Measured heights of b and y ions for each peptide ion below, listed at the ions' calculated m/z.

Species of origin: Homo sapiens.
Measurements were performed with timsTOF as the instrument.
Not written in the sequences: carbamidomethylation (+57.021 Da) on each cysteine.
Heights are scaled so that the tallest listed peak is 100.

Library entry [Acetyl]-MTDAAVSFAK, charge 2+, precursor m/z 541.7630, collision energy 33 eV
218.150 47 y2
275.106 51 b2
365.218 46 y3
390.133 33 b3
452.250 89 y4
461.170 17 b4
532.207 35 b5
551.319 50 y5
622.356 100 y6
693.393 49 y7
718.308 56 b7
808.420 35 y8
909.468 34 y9

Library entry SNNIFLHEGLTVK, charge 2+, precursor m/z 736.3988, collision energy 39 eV
316.125 68 b3
347.229 81 y3
429.209 64 b4
460.313 52 y4
517.334 50 y5
576.278 100 b5
646.377 26 y6
689.362 38 b6
783.436 86 y7
826.421 56 b7
896.520 53 y8
1043.588 59 y9
1125.569 23 b10
1156.672 41 y10

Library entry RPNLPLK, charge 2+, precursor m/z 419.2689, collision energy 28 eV
254.161 32 b2
260.197 37 y2
357.250 19 y3
368.204 58 b3
481.288 100 b4
578.341 15 b5
681.429 17 y6
691.425 35 b6

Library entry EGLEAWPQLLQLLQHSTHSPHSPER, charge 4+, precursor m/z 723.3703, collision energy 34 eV
300.155 62 b3
429.198 38 b4
473.728 100 y8++
488.246 80 y4
686.314 72 b6
700.327 71 y12++
722.358 92 y6
756.869 42 y13++
809.390 36 y7
933.982 56 y16++
946.449 44 y8
990.524 59 y17++
1024.510 20 b9
1103.080 51 y19++

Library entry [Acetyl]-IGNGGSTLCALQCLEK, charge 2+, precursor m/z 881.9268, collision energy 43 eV
327.166 100 b3
389.239 36 y3
549.270 78 y4
629.289 86 b7
677.329 56 y5
742.373 47 b8
790.413 98 y6
861.450 77 y7
902.404 20 b9
973.441 36 b10
1021.481 72 y8
1134.565 10 y9
1214.583 58 b12
1235.612 83 y10

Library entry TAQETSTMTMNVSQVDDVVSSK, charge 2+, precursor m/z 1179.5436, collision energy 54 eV
301.151 83 b3
321.177 100 y3
531.241 80 b5
618.273 39 b6
634.341 61 y6
719.321 30 b7
749.368 100 y7
848.436 43 y8
850.361 70 b8
951.409 36 b9
976.495 54 y9
1063.527 50 y10
1162.595 51 y11
1276.638 32 y12

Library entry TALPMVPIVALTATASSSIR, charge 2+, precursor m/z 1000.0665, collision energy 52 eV
286.176 57 b3
514.269 48 b5
549.299 100 y5
613.338 87 b6
620.336 20 y6
710.391 51 b7
721.384 34 y7
792.421 61 y8
823.475 61 b8
893.469 52 y9
993.580 17 b10
1006.553 42 y10
1077.590 41 y11
1176.658 20 y12
1386.795 63 y14

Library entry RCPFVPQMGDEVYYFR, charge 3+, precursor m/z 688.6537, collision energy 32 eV
330.668 68 b5++
443.224 44 b7++
537.255 53 b9++
561.260 34 b4
648.314 49 y4
659.289 19 b11++
660.329 100 b5
702.816 54 y11++
747.382 8 y5
757.381 28 b6
876.425 38 y6
885.440 35 b7
991.452 26 y7
1048.473 49 y8
1179.514 19 y9
1188.529 11 b10
1404.625 13 y11

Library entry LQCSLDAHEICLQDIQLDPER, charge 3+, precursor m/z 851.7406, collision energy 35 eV
242.150 25 b2
379.196 32 y6++
401.214 36 y3
516.241 30 y4
602.297 21 b5
613.822 27 y10++
629.325 24 y5
664.292 40 b11++
693.838 37 y11++
757.384 77 y6
784.863 58 b13++
788.361 27 b7
842.377 100 b14++
870.468 22 y7
883.431 34 y14++
898.919 36 b15++
918.949 36 y15++
962.948 43 b16++
976.463 36 y16++
985.495 21 y8
1019.490 14 b17++
1077.004 27 b18++
1113.553 30 y9
1156.536 36 y19++
1226.638 17 y10
1327.577 28 b11

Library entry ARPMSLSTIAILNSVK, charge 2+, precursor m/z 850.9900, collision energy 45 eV
447.256 84 y4
560.340 22 y5
844.435 81 b8
957.519 100 b9
958.593 55 y9
1028.556 56 b10

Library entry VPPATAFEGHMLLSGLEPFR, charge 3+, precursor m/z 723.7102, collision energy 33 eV
419.240 25 y3
569.771 75 b11++
626.313 66 b12++
650.348 59 y11++
661.367 46 y5
718.388 48 y6
805.420 36 y7
870.436 33 b9
918.504 50 y8
938.475 100 y17++
987.001 47 y18++
1031.588 50 y9

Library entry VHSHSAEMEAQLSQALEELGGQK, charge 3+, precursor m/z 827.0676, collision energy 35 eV
332.193 41 y3
389.214 42 y4
440.193 49 b8++
502.298 11 y5
504.714 55 b9++
536.785 21 y10++
540.232 44 b10++
604.262 91 b11++
619.295 28 b6
631.341 25 y6
636.843 36 y12++
660.804 100 b12++
704.320 30 b13++
748.337 26 b7
760.384 67 y7
768.349 57 b14++
803.868 78 b15++
873.468 64 y8
924.931 44 b17++
944.505 32 y9
966.473 28 y18++
989.452 29 b18++
1008.420 27 b9
1045.994 68 b19++
1072.563 30 y10
1079.458 31 b10
1122.034 30 y21++
1159.595 55 y11
1207.516 22 b11
1272.679 20 y12
1407.632 5 b13